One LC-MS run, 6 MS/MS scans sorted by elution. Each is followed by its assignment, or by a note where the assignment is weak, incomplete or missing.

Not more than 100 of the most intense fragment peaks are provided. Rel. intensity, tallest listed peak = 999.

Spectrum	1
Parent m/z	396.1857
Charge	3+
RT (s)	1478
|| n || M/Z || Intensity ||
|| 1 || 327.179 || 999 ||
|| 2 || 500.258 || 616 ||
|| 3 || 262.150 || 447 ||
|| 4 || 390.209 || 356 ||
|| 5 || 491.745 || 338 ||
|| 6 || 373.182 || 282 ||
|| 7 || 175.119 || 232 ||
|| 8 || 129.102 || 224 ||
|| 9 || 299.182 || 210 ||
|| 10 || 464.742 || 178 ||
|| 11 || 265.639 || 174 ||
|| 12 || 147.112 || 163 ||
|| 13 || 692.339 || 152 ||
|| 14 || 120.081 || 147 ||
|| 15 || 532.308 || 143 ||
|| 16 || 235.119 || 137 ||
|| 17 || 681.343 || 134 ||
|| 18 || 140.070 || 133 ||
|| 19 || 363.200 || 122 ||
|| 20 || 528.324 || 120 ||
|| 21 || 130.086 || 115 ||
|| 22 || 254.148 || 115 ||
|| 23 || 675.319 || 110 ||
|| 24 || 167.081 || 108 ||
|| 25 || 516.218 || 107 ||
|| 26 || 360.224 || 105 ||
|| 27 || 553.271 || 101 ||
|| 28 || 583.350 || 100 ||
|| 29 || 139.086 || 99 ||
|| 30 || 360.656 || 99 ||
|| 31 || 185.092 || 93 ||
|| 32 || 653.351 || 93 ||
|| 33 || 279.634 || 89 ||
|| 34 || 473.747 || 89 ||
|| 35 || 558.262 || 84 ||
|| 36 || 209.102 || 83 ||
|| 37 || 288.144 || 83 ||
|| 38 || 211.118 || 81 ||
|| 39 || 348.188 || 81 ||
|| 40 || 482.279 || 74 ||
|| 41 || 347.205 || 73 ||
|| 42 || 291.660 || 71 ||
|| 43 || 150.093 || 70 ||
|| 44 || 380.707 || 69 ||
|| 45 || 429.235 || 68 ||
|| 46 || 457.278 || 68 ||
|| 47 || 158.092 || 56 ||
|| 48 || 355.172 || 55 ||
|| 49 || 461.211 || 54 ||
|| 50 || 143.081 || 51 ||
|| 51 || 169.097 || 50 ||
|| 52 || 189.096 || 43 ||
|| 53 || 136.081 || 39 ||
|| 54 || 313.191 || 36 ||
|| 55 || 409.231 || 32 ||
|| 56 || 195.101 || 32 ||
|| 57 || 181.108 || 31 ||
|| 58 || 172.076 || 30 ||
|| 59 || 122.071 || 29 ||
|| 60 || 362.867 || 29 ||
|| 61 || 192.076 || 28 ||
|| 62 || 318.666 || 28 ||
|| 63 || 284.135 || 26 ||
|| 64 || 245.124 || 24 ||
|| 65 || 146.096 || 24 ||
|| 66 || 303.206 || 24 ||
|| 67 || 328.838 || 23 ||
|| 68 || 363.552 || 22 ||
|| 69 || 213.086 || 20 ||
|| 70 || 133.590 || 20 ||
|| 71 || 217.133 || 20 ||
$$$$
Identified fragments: 175.119 (y1 +R), 262.150 (y2 +S), 390.209 (y3 +Q), 143.081 (b2 +AA), 299.182 (b3 +R), 150.093 (b3 2+), 158.092 (y1-NH3), 245.124 (y2-NH3), 373.182 (y3-NH3), 473.747 (y8-H3PO4 2+), 120.081 (imm. F)
Candidates, best first:
1) AARPSS(ph)FQSR | 0.50
2) AARPS(ph)SFQSR | 0.40
Taxon: Homo sapiens

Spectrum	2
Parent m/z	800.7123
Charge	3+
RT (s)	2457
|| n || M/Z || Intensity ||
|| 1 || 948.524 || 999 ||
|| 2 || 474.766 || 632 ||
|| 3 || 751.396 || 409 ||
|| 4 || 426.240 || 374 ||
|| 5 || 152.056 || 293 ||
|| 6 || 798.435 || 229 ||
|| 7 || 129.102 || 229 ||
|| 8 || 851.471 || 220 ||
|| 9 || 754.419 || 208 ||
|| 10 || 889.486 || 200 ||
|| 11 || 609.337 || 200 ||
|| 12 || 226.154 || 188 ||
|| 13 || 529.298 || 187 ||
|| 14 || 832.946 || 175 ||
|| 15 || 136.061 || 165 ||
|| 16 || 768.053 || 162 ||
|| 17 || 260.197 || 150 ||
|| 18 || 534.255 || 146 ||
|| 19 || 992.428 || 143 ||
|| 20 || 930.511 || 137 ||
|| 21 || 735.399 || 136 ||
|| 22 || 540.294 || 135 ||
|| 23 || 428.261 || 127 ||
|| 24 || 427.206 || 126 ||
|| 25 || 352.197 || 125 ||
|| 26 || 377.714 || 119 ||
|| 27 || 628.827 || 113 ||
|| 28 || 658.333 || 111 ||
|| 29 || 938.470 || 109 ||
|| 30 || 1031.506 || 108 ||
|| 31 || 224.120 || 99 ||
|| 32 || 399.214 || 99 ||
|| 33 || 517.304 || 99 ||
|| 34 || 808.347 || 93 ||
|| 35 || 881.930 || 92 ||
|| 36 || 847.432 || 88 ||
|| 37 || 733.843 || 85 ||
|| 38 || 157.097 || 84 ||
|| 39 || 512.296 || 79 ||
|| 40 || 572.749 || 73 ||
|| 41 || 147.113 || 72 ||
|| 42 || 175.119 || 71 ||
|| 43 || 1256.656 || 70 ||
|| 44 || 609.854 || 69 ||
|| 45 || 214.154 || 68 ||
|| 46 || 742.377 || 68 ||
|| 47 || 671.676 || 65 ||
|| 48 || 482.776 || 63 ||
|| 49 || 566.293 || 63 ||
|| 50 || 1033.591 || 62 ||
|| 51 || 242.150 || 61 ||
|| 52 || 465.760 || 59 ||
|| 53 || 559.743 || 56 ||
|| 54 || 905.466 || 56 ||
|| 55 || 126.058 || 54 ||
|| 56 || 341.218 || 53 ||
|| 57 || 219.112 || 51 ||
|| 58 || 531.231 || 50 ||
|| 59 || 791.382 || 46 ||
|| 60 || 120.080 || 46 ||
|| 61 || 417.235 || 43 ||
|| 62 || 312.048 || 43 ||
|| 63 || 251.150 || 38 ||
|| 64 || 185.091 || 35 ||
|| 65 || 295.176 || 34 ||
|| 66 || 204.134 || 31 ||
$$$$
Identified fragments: 175.119 (y1 +R), 428.261 (y4 +PGV), 754.419 (y8), 377.714 (y8 2+), 851.471 (y9 +P), 426.240 (y9 2+), 948.524 (y10 +P), 474.766 (y10 2+), 219.112 (b2 +FA), 427.206 (b4 +AH), 540.294 (b5 +I), 417.235 (y9-H2O 2+), 930.511 (y10-H2O), 465.760 (y10-H2O 2+), 798.435 (y17-H3PO4 2+), 881.930 (y18-H3PO4 2+), 938.470 (y19-H3PO4 2+), 905.466 (b9-H3PO4), 399.214 (a4), 512.296 (a5), 768.053 (prec-H3PO4 3+), 129.102 (internal GV-CO), 157.097 (internal GV), 185.091 (internal SP), 226.154 (internal PK), 251.150 (internal HI), 120.080 (imm. F)
Candidates, best first:
1) FAAHIS(ph)PAQGS(ph)PKPPPAASPGVR | 0.90
Monoisotopic mass: 2399.1188 Da | Error: -1.6 ppm | Bond coverage: 8 of 22 | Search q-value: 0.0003 | Taxon: Homo sapiens | Residues the ladder does not order: F1-A2, A3-H4, S6-K13, P16-S19, P20-V22

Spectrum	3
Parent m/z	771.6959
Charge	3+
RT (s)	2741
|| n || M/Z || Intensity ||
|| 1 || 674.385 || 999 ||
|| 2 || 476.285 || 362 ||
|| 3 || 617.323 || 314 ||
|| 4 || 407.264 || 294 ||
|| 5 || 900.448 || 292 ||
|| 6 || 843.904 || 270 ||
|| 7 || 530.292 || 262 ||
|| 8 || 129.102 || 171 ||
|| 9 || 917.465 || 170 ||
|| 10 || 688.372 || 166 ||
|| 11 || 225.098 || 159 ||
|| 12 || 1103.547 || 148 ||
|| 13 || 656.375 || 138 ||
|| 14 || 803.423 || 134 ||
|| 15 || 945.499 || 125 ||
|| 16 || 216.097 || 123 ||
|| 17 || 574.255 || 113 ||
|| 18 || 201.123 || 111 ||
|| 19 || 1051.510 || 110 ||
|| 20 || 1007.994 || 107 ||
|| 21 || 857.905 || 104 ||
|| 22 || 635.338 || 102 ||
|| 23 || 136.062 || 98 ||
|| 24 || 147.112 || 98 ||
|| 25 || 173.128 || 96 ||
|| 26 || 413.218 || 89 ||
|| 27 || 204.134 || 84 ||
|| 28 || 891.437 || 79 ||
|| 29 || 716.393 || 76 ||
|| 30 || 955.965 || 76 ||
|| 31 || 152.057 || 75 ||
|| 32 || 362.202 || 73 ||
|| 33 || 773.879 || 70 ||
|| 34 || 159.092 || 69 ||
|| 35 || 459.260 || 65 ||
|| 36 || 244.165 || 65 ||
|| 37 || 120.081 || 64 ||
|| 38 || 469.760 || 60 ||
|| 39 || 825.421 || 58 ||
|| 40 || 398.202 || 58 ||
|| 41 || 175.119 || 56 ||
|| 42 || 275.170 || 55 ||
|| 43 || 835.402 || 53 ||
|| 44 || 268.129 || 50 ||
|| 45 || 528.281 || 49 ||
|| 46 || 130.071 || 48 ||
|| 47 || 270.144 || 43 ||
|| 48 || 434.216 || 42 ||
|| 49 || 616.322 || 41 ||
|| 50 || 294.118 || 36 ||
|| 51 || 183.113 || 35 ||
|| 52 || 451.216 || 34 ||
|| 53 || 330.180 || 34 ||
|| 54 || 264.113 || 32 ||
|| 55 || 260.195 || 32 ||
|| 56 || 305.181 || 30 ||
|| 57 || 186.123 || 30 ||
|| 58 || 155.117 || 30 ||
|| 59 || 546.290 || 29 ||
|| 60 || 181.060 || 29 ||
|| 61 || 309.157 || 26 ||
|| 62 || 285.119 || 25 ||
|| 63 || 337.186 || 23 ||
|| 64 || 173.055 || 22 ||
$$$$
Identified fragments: 147.112 (y1 +K), 204.134 (y2 +G), 275.170 (y3 +A), 362.202 (y4 +S), 530.292 (y6 +PA), 617.323 (y7 +S), 716.393 (y8 +V), 803.423 (y9 +S), 917.465 (y10 +N), 1103.547 (y11 +W), 616.322 (y12 2+ +K), 773.879 (y15 2+ +GEE), 201.123 (b2 +LS), 129.102 (y1-H2O), 186.123 (y2-H2O), 900.448 (y10-NH3), 843.904 (y17-H3PO4 2+), 1007.994 (y20-H3PO4 2+), 1051.510 (y21-H3PO4 2+), 183.113 (b2-H2O), 270.144 (b3-H2O), 398.202 (b4-H2O), 173.128 (a2), 216.097 (internal SAG), 159.092 (imm. W)
Candidates, best first:
1) LSSQIS(ph)AGEEKWNSVSPASAGK | 0.98
Monoisotopic mass: 2312.0686 Da | Error: -1.2 ppm | Bond coverage: 13 of 21 | Taxon: Homo sapiens | Residues the ladder does not order: L1-S2, S3-A7, G8-E10, P17-A18

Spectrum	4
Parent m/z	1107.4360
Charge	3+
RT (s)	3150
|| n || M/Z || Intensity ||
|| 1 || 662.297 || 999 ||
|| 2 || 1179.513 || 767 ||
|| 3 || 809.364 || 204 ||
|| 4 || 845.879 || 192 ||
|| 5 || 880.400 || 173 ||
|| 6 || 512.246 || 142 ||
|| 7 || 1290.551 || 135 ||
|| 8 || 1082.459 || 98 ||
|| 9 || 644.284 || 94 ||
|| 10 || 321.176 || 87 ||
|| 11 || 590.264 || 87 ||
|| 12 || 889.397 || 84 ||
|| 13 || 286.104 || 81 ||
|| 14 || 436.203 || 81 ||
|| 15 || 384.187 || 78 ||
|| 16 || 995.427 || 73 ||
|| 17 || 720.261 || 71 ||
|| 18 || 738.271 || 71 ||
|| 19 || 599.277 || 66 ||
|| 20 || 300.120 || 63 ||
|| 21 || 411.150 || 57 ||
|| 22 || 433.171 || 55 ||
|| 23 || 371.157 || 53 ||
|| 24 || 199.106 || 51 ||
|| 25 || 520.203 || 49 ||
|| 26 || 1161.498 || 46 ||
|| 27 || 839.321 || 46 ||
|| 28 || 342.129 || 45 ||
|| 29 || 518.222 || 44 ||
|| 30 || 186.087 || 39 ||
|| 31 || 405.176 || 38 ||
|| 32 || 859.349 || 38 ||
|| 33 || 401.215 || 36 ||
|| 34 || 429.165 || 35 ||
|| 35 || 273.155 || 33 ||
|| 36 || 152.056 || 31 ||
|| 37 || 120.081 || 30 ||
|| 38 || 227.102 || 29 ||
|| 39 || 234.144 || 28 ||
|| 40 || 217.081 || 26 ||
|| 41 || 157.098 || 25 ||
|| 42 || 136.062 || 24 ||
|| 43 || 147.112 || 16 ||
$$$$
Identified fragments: 147.112 (y1 +K), 234.144 (y2 +S), 321.176 (y3 +S), 436.203 (y4 +D), 662.297 (y6 +PE), 809.364 (y7 +F), 880.400 (y8 +A), 995.427 (y9 +D), 1082.459 (y10 +S), 1179.513 (y11 +P), 590.264 (y11 2+), 845.879 (y16 2+), 889.397 (y17 2+ +S), 217.081 (b2 +TD), 644.284 (y6-H2O), 1161.498 (y11-H2O), 1290.551 (y12-NH3), 286.104 (b3-H3PO4), 433.171 (b4-H3PO4), 520.203 (b5-H3PO4), 738.271 (b7-H3PO4), 839.321 (b8-H3PO4), 186.087 (internal GQ), 199.106 (internal PT), 227.102 (internal PE), 300.120 (internal PSD), 342.129 (internal PED), 371.157 (internal PSDA), 384.187 (internal PTGQ), 512.246 (internal PTGQQ), 518.222 (internal PSDAF), 120.081 (imm. F)
Candidates, best first:
1) TDS(ph)FSSMTSDSDTTSPTGQQPSDAFPEDSSK | 0.30
2) TDSFSSMTSDS(ph)DTTSPTGQQPSDAFPEDSSK | 0.15
3) TDSFS(ph)SMTSDSDTTSPTGQQPSDAFPEDSSK | 0.10
4) TDSFSS(ph)MTSDSDTTSPTGQQPSDAFPEDSSK | 0.10

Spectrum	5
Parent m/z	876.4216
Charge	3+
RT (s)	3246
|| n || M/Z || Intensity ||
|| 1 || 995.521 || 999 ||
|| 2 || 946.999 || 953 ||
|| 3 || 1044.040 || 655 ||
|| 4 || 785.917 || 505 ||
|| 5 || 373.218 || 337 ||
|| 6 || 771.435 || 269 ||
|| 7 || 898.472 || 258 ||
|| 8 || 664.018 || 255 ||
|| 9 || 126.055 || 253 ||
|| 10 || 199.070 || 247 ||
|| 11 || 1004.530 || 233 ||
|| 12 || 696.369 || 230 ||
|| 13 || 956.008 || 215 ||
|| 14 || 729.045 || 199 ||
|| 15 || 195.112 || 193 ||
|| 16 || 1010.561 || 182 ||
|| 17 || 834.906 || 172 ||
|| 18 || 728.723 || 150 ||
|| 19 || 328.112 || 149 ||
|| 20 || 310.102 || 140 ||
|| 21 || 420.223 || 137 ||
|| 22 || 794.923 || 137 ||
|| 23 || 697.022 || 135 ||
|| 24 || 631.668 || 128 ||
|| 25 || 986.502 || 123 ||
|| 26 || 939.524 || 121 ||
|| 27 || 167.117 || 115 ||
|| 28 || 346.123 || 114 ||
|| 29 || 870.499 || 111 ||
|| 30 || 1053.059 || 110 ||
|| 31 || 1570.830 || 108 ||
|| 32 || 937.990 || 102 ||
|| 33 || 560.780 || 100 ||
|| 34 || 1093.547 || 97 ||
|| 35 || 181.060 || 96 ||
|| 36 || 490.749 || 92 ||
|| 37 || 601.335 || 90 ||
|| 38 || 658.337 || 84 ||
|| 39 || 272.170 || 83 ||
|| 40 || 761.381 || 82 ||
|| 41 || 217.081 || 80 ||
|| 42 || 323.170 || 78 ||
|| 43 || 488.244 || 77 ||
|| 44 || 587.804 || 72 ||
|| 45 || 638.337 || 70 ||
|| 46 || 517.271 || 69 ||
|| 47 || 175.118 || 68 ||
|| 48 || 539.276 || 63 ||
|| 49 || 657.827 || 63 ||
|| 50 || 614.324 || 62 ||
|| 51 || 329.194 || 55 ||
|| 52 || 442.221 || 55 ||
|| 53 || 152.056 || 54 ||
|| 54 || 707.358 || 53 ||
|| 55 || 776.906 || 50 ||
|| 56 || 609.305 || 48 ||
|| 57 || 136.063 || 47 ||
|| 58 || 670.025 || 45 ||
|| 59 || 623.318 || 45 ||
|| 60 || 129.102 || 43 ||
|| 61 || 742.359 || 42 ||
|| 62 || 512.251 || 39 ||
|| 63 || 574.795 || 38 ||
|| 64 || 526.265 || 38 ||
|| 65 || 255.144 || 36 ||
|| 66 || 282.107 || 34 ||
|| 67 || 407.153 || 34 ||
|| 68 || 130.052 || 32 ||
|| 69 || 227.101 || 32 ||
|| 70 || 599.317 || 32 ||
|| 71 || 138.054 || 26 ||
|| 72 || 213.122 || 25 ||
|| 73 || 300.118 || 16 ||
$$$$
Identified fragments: 175.118 (y1 +R), 272.170 (y2 +P), 373.218 (y3 +T), 488.244 (y4 +D), 771.435 (y7 +GLL), 870.499 (y8 +V), 834.906 (y15 2+), 761.381 (y21 3+), 130.052 (b1 +(ac)-S), 217.081 (b2 +S), 346.123 (b3 +E), 255.144 (y2-NH3), 939.524 (y9-H3PO4), 1010.561 (y10-H3PO4), 638.337 (y12-H3PO4 2+), 1570.830 (y15-H3PO4), 785.917 (y15-H3PO4 2+), 898.472 (y17-H3PO4 2+), 946.999 (y18-H3PO4 2+), 995.521 (y19-H3PO4 2+), 199.070 (b2-H2O), 328.112 (b3-H2O), 167.117 (internal PP-CO), 195.112 (internal PP), 227.101 (internal EP), 323.170 (internal PPQ), 420.223 (internal PPPQ), 517.271 (internal PPPPQ), 614.324 (internal PPPPPQ)
Candidates, best first:
1) (ac)-SSEPPPPPQPPTHQAS(ph)VGLLDTPR | 0.99
Monoisotopic mass: 2626.2428 Da | Error: +0.0 ppm | Bond coverage: 10 of 23 | Taxon: Homo sapiens | Residues the ladder does not order: P4-Q9, P10-S16, G18-L20

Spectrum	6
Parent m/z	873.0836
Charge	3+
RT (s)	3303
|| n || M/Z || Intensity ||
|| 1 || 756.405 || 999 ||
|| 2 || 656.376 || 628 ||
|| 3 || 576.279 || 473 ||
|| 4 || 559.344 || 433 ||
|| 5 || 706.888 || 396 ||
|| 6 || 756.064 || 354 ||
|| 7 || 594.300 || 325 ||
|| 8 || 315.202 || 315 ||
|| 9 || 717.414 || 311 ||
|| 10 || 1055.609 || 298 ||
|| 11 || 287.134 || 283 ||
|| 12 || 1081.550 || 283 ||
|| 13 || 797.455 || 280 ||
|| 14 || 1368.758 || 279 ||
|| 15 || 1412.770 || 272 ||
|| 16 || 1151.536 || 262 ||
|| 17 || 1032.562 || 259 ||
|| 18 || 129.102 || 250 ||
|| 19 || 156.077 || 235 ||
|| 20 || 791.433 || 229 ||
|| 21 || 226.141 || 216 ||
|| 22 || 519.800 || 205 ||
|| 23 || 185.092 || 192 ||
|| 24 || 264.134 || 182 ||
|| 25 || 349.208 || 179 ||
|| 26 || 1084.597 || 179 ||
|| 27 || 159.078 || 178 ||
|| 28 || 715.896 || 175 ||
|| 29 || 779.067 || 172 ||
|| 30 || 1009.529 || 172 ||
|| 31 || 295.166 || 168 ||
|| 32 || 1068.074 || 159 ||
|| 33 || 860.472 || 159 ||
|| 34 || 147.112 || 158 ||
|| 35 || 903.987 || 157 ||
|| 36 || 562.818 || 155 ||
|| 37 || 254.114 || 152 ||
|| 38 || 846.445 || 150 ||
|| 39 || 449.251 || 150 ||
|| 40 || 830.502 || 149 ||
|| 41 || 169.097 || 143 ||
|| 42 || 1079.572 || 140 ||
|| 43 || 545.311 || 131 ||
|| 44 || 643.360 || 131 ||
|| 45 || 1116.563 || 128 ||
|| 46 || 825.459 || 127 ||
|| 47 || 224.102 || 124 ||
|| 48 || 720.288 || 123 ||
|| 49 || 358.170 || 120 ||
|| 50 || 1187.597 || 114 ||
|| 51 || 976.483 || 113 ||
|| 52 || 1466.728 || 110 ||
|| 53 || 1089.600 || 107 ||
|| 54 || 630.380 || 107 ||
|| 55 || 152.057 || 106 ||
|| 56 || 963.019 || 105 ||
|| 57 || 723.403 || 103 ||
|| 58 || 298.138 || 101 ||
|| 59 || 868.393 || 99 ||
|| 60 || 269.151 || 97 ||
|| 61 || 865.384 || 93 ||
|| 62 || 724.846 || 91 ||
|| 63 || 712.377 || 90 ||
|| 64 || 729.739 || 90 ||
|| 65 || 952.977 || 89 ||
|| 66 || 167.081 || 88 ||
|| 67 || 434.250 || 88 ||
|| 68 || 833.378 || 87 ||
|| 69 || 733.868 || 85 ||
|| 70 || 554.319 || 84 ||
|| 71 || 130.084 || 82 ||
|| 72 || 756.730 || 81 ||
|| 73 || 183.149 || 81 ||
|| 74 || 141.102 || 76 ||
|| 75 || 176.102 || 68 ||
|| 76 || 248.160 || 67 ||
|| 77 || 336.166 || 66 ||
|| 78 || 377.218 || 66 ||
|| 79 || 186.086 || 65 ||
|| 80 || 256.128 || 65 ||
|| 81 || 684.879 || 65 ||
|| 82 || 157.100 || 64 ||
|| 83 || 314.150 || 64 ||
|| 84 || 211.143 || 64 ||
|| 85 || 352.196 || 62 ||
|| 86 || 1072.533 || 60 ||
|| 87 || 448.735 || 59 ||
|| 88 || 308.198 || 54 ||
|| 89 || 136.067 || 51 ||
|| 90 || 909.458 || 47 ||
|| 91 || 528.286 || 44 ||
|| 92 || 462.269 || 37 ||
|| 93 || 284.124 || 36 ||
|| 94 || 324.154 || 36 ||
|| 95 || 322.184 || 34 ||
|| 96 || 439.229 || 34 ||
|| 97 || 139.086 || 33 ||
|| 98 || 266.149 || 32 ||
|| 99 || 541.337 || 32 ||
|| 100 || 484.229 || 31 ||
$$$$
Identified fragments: 147.112 (y1 +K), 248.160 (y2 +T), 349.208 (y3 +T), 559.344 (y5 +PI), 630.380 (y6 +A), 717.414 (y7 +S), 830.502 (y8 +L), 1055.609 (y10 +PQ), 1466.728 (y13 +PFS(ph)), 733.868 (y13 2+), 846.445 (y15 2+ +PK), 159.078 (b2 +TG), 287.134 (b3 +Q), 358.170 (b4 +A), 129.102 (y1-H2O), 130.084 (y1-NH3), 541.337 (y5-H2O), 519.800 (y10-NH3 2+), 562.818 (y11-H3PO4 2+), 1368.758 (y13-H3PO4), 684.879 (y13-H3PO4 2+), 797.455 (y15-H3PO4 2+), 909.458 (y17-H3PO4 2+), 952.977 (y18-H3PO4 2+), 1009.529 (y19-H3PO4 2+), 1081.550 (y21-H3PO4 2+), 256.128 (internal SAP)
Candidates, best first:
1) TGQAGSLSGS(ph)PKPFS(ph)PQLSAPITTK | 0.90
2) TGQAGSLS(ph)GSPKPFS(ph)PQLSAPITTK | 0.05
Monoisotopic mass: 2616.2238 Da | Error: +2.0 ppm | Bond coverage: 13 of 24 | Taxon: Homo sapiens | Residues the ladder does not order: T1-G2, G5-S10, P11-K12, P13-S15, P16-Q17, P21-I22

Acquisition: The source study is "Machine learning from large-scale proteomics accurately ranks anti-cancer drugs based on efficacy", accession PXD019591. organism=Homo sapiens. Experimental condition: material: cancer cell line. The proteins were cleaved with trypsin. Source instrument: Q Exactive Plus.